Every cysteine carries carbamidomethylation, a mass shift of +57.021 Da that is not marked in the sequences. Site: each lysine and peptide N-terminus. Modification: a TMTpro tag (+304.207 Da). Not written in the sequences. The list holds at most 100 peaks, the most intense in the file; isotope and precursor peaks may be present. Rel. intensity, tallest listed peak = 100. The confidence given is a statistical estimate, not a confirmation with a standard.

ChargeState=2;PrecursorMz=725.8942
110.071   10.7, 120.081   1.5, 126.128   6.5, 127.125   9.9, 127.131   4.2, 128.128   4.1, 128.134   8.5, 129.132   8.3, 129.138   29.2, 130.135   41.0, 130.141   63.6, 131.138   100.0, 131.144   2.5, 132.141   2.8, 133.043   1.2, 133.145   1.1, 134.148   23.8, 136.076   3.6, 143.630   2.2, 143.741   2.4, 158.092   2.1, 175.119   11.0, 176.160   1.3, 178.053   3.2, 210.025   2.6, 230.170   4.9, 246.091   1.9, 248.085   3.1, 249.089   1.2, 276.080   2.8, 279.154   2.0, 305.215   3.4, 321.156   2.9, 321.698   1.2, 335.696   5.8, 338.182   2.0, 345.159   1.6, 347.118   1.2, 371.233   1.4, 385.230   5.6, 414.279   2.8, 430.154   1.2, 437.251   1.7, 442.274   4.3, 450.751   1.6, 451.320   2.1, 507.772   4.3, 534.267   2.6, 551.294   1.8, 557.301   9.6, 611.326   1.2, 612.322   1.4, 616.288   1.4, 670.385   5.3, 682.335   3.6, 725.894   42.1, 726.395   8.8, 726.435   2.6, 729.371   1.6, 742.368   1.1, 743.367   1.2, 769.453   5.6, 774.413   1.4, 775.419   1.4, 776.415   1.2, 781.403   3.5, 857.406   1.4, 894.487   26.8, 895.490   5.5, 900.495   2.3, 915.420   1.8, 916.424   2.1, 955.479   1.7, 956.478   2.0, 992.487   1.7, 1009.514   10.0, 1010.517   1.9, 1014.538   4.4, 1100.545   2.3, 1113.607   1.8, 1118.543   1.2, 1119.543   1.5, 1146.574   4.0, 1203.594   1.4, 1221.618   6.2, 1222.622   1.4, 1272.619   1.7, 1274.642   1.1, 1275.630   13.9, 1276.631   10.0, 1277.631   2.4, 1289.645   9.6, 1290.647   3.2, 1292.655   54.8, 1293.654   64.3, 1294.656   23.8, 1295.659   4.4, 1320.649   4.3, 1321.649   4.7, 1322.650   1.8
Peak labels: 175.119: y1 +R; 338.182: y2 +Y; 437.251: y3 +V; 551.294: y4 +N; 682.335: y5 +M; 781.403: y6 +V; 894.487: y7 +L; 1009.514: y8 +D; 442.274: b1 +H; 557.301: b2 +D; 670.385: b3 +L; 769.453: b4 +V; 385.230: b4++; 900.495: b5 +M; 450.751: b5++; 1014.538: b6 +N; 507.772: b6++; 1113.607: b7 +V; 158.092: y1-NH3; 321.156: y2-NH3; 534.267: y4-NH3; 992.487: y8-NH3; 414.279: a1; 725.894: p++; 345.159: VMN internal; 110.071: H immonium; 136.076: Y immonium; 305.215: whole tag; 126.128: reporter; 127.125: reporter; 127.131: reporter; 128.128: reporter; 128.134: reporter; 129.132: reporter; 129.138: reporter; 130.135: reporter; 130.141: reporter; 131.138: reporter; 131.144: reporter; 132.141: reporter; 133.145: reporter; 134.148: reporter; 726.395: p++ M+1; 895.490: y7 M+1; 1010.517: y8 M+1
Suggested sequence: HDLVMNVYR (99%)
Modifications: only the fixed ones
Molecular formula: C58[13C]7H104N16[15N]2O17S
Error: +1.1 ppm
Intensity explained: 64%
Bond coverage: 8 of 8
Protein's organism: Mus musculus
Neutral mass: 1449.774 Da
Order taken from the database: none

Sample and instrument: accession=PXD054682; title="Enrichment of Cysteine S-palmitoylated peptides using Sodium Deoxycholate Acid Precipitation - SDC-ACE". Organisms in this study: Acyrthosiphon pisum and Mus musculus. Sample conditions: material: tissue membrane protein fraction (pooled TMT mix of six tissues); tmt channels: kidney, heart, brain, liver, brown adipose tissue, white adipose tissue (2 replicates each), tissue mixture; extract: SDC-ACE enriched de-palmitoylated peptides; method: TMTpro labelling, high pH RP fractionation, Orbitrap Exploris 480, HCD; fraction: high pH fraction 05. The peptides come from proteins digested with trypsin. Which fragmentation method? HCD.